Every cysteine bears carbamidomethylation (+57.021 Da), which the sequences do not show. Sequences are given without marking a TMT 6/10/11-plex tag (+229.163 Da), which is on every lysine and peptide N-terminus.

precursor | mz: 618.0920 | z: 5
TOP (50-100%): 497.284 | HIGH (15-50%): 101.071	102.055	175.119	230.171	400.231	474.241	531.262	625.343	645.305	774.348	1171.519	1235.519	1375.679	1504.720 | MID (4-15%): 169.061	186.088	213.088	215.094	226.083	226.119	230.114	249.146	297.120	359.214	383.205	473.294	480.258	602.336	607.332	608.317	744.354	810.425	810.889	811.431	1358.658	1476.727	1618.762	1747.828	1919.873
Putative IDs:
1) EDGNEEDKENQGDETQGQQPPQR [99%]
Chemical formula: C118[13C]8H198N36[15N]2O52
Error: +0.3 ppm
Matched intensity: 80%
Source protein: Y-box-binding protein 1 (YBX1, P67809)
Location: 257-279
Species: Homo sapiens
Precursor neutral mass: 3085.424 Da
Assigned peaks: {"497.284": "y4", "230.171": "cleaved tag", "645.305": "b4", "400.231": "y3", "102.055": "Imm-E", "474.241": "b2", "1504.720": "b9", "175.119": "y1", "101.071": "Imm-Q", "774.348": "b5", "531.262": "b3", "625.343": "y5", "1375.679": "b8", "249.146": "y4 2+", "1618.762": "b10", "480.258": "y4-NH3", "186.088": "internal QG", "359.214": "b1", "744.354": "b9-NH3 2+", "383.205": "y3-NH3", "1476.727": "a9", "602.336": "internal EDK", "473.294": "internal DK", "230.114": "internal TQ", "810.425": "y7", "226.119": "internal QP", "608.317": "y5-NH3", "1358.658": "b8-NH3"}

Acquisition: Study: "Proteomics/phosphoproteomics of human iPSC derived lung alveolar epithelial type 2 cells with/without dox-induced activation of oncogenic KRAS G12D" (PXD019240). The sample material stems from Homo sapiens. Conditions of this sample: strain: iPSC line with NKX2-1 GFP and SFTPC tdTomato reporters; material: iPSC-derived alveolar epithelial type 2 cells; genotype: doxycycline-inducible KRAS G12D in AAVS1; extract: whole proteome; tmt mix: doxycycline vs vehicle. The proteins underwent trypsin digestion. The instrument used was Q Exactive HF-X. Where isotope peaks gave a fragment's charge, it was converted to its singly charged m/z.